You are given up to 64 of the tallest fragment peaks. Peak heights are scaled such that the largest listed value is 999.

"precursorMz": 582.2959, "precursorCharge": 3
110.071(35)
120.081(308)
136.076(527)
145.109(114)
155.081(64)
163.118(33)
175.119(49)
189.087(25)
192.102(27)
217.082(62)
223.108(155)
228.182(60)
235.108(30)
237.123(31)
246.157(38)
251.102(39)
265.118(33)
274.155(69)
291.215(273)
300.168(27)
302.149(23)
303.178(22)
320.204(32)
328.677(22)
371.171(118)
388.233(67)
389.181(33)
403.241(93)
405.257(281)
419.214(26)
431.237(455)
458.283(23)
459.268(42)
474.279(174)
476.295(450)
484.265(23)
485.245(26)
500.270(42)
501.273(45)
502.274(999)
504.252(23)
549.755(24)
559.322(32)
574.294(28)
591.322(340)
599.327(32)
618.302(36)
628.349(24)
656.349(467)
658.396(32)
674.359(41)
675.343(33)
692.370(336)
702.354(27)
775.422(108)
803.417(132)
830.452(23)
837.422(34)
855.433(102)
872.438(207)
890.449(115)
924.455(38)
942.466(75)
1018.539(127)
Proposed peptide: [+144.1021]-TGQAPGFSYTDANK[+144.1021]
Conf.: very high, 99%
Calculated mass: 1743.8671 Da
Share of listed intensity explained: 88%
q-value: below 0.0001
Residues whose order the peaks leave open: none
Peaks accounted for:
291.215  y1 +K[+144.1021]
405.257  y2 +N
476.295  y3 +A
591.322  y4 +D
692.370  y5 +T
855.433  y6 +Y
942.466  y7 +S
246.157  b1 +[+144.1021]-T
303.178  b2 +G
431.237  b3 +Q
502.274  b4 +A
599.327  b5 +P
656.349  b6 +G
803.417  b7 +F
890.449  b8 +S
388.233  y2-NH3
458.283  y3-H2O
459.268  y3-NH3
574.294  y4-NH3
674.359  y5-H2O
675.343  y5-NH3
837.422  y6-H2O
419.214  y6-H2O 2+
924.455  y7-H2O
484.265  b4-H2O
485.245  b4-NH3
872.438  b8-H2O
403.241  a3
474.279  a4
628.349  a6
775.422  a7
155.081  int PG
189.087  int TD-CO
217.082  int TD
223.108  int SY-CO
235.108  int FS
237.123  int YT-CO
251.102  int SY
265.118  int YT
302.149  int PGF
389.181  int PGFS
120.081  F immonium
136.076  Y immonium
145.109  cleaved tag

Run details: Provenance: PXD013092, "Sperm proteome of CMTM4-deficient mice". Organism(s): Mus musculus. Sample details: material: sperm; itraq mix: Cmtm4 knockout and wild type. Digestion of the proteins employed trypsin. Note that the instrument was Q Exactive.